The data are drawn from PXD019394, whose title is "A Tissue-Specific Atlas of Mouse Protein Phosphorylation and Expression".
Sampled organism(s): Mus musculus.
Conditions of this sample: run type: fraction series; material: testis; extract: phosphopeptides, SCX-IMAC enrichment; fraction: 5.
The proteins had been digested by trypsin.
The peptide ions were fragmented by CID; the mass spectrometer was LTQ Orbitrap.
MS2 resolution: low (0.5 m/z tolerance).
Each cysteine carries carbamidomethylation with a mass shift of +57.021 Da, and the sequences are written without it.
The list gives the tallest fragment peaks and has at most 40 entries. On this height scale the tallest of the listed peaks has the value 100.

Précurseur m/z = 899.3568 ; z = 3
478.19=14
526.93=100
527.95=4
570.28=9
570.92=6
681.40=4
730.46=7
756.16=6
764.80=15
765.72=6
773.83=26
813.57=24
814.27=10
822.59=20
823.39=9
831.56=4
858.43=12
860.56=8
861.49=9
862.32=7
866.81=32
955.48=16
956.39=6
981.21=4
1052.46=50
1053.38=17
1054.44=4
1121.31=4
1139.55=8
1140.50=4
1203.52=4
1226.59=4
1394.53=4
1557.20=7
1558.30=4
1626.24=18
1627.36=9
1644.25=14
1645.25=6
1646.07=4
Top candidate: NRS(ph)PSDS(ph)DMEDYSPPPSLSEVAR - 0.40; alternatively NRS(ph)PS(ph)DSDMEDYSPPPSLSEVAR - 0.35; alternatively NRSPS(ph)DS(ph)DMEDYSPPPSLSEVAR - 0.15
Too few site-determining ions to place the modification firmly.
Protein: Nipped-B-like protein (Nipbl, Q6KCD5) | Taxon: Mus musculus | Measured neutral mass: 2695.049 Da
What each peak is, assuming the first: 526.93 is y10 2+ or b9-H3PO4 2+ | 1052.46 is y10 | 866.81 is prec-H3PO4 3+ | 773.83 is y14 2+ or b13-H3PO4 2+ | 813.57 is b13-H2O 2+ | 822.59 is b13 2+ or b14-H3PO4 2+ | 1053.38 is y10 iso1 | 955.48 is y9 | 764.80 is y14-H2O 2+ | 478.19 is y9 2+ | 858.43 is y8 | 861.49 is y22 3+ | 570.28 is y11 2+ | 1139.55 is y11 | 730.46 is b12-H3PO4 2+ | 956.39 is y9 iso1 | 1140.50 is y11 iso1